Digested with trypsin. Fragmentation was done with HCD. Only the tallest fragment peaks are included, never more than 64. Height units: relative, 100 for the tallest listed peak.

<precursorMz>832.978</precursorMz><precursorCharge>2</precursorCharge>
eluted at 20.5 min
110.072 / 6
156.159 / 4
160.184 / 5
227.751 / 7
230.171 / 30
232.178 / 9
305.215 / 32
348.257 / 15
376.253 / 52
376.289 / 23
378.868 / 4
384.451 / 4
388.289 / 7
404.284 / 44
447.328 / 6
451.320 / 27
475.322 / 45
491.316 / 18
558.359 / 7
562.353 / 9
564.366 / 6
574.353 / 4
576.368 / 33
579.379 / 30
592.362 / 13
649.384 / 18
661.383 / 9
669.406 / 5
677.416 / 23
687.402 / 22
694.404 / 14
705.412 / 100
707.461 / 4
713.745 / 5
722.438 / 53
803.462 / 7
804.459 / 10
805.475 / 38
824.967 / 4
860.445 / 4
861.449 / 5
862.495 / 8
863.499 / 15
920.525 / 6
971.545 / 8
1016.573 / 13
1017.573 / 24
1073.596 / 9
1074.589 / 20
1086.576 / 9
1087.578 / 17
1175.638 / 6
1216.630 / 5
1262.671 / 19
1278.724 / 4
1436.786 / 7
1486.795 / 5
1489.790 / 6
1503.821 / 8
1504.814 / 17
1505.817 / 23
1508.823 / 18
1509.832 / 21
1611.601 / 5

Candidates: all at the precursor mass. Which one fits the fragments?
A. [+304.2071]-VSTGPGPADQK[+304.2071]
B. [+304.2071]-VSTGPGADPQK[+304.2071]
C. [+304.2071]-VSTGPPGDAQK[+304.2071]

A
Matched b and y ions per candidate: 13 for A, 11 for B and 9 for C.

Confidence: 0.99
Labelled peaks:
404.284	b1
305.215	cleaved tag
579.379	y2
451.320	y1
376.289	a1
649.384	b4
491.316	b2
694.404	y3
592.362	b3
1016.573	y7
1073.596	y8
1086.576	b9
562.353	y2-17
862.495	y5
971.545	b8
803.462	b6
564.366	a3
574.353	b3-18